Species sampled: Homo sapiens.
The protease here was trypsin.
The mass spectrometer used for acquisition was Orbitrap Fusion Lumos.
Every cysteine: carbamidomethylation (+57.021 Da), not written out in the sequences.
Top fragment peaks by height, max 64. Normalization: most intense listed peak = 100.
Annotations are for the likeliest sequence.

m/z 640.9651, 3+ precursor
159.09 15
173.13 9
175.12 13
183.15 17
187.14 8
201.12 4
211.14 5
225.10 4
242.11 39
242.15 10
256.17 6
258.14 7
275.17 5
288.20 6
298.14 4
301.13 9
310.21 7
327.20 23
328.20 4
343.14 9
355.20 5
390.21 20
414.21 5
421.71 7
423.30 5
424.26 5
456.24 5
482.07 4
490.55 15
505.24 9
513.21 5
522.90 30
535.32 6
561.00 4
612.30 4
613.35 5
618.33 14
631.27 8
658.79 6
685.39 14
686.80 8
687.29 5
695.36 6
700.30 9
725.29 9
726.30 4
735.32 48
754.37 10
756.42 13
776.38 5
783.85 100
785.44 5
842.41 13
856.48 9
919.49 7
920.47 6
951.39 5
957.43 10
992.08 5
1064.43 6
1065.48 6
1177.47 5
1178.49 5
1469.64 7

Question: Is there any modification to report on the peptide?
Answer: The answer is no.

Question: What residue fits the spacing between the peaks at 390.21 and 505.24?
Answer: They sit 115.03 apart, and that matches aspartate (D) (residue mass 115.03).

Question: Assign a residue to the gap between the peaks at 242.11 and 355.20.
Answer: The gap is 113.09, which matches leucine or isoleucine (L/I), residue mass 113.08.

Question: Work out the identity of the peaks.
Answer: 175.12 [y1]; 390.21 [y4]; 505.24 [y5]; 618.33 [y6]; 842.41 [y8]; 421.71 [y8++]; 957.43 [y9]; 686.80 [y13++]; 1469.64 [y14]; 735.32 [y14++]; 783.85 [y15++]; 242.11 [b3]; 355.20 [b4]; 327.20 [a4]; 183.15 [internal PL-CO]; 211.14 [internal PL]; 225.10 [internal SH]; 301.13 [internal GGW]; 513.21 [internal PGGWD]; 159.09 [immonium W]

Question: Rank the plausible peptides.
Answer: SGPLPPGGWDDSHLDSAGR
Est. probability: 99%

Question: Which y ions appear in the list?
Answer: y1, y4, y5, y6, y8, y9, y13, y14 and y15.

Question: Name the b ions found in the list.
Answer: b3 and b4.

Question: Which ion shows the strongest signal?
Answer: m/z 783.85 is due to y15++, that is, the last 15 residues (PPGGWDDSHLDSAGR), charge 2+.